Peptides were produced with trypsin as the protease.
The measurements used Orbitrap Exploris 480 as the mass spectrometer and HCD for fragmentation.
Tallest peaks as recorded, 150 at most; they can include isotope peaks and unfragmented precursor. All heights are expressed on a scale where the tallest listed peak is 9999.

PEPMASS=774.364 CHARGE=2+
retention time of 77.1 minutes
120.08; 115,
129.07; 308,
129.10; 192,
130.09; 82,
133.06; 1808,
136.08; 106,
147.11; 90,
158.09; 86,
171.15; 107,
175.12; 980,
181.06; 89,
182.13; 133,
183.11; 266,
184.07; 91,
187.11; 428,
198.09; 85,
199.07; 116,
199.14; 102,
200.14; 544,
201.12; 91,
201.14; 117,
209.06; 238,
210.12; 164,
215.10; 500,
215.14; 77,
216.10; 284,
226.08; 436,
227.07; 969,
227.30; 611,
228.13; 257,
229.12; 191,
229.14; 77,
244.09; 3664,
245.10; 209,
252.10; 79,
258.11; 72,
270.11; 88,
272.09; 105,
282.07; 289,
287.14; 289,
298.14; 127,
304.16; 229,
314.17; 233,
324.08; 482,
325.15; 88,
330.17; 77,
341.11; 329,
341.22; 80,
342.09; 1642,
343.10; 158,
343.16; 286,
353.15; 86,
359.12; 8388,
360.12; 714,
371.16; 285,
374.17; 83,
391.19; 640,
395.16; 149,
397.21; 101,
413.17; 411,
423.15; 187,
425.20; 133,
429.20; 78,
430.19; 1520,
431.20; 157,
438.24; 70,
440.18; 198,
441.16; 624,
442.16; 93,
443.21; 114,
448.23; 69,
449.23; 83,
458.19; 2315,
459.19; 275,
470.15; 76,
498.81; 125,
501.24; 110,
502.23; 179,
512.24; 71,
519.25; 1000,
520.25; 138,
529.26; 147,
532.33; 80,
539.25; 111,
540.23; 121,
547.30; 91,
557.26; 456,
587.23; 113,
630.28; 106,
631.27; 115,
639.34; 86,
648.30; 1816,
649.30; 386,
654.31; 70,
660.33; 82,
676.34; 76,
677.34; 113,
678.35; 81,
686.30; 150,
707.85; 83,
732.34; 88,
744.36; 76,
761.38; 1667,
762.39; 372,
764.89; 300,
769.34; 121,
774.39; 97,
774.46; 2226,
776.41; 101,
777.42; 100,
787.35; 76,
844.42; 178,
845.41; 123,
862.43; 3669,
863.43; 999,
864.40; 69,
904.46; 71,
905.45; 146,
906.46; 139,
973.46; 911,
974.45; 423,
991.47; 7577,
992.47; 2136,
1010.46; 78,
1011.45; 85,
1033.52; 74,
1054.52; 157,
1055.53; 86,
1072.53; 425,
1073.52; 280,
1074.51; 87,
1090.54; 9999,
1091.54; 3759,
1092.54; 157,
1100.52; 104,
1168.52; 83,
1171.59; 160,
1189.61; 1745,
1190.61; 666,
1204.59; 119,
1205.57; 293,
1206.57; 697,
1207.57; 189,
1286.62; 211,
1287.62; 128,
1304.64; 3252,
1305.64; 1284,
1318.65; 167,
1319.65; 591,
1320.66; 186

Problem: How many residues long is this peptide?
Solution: Residue count: 13.

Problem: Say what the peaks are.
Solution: y1 +R at 175.12, y2 +E at 304.16, y3 +S at 391.19, y4 +Q at 519.25, y5 +E at 648.30, y6 +L at 761.38, y7 +T at 862.43, y8 +E at 991.47, y9 +V at 1090.54, y10 +V at 1189.61, y11 +D at 1304.64, b2 +DQ at 244.09, b3 +D at 359.12, b4 +V at 458.19, b5 +V at 557.26, b6 +E at 686.30, b7 +T at 787.35, y1-17 at 158.09, y2-17 at 287.14, y3-17 at 374.17, y4-18 at 501.24, y4-17 at 502.23, y5-18 at 630.28, y5-17 at 631.27, y6-17 at 744.36, y7-18 at 844.42, y7-17 at 845.41, y8-18 at 973.46, y9-18 at 1072.53, y10-18 at 1171.59, y11-18 at 1286.62, y12-18^2 at 707.85, b2-18 at 226.08, b2-17 at 227.07, b3-18 at 341.11, b3-17 at 342.09, b4-18 at 440.18, b4-17 at 441.16, b5-18 at 539.25, b5-17 at 540.23, b7-18 at 769.34, a2 at 216.10, a4 at 430.19, a5 at 529.26, int. VV-28 at 171.15, int. DV-28 at 187.11, int. VV at 199.14, int. VE-28 at 201.12, int. DV at 215.10, int. TL at 215.14, int. VE at 229.12, int. EQ at 258.11, int. DVV at 314.17, int. VET at 330.17, int. QDV at 343.16, int. DVVE at 443.21, b2 M+1 at 245.10, b3-17 M+1 at 343.10, b3 M+1 at 360.12, a4 M+1 at 431.20, b4 M+1 at 459.19, y4 M+1 at 520.25, y5 M+1 at 649.30, y6 M+1 at 762.39, y7 M+1 at 863.43, y8 M+1 at 992.47, y9-18 M+1 at 1073.52, y9 M+1 at 1091.54, y9 M+2 at 1092.54, y10 M+1 at 1190.61, y11-18 M+1 at 1287.62, y11 M+1 at 1305.64

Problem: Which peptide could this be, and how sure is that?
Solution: DQDVVETLEQSER
Confidence: near certain

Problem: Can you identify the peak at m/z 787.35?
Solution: For m/z 787.35, the assignment is b7: the first 7 residues (DQDVVET), charge 1+.

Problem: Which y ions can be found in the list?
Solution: y1, y2, y3, y4, y5, y6, y7, y8, y9, y10 and y11.

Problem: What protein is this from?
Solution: Pathogenesis-related homeodomain protein (PRH, P48785), residues 431 to 443 (not unique: other genes encoding it, 3).

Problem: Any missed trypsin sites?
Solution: It has none.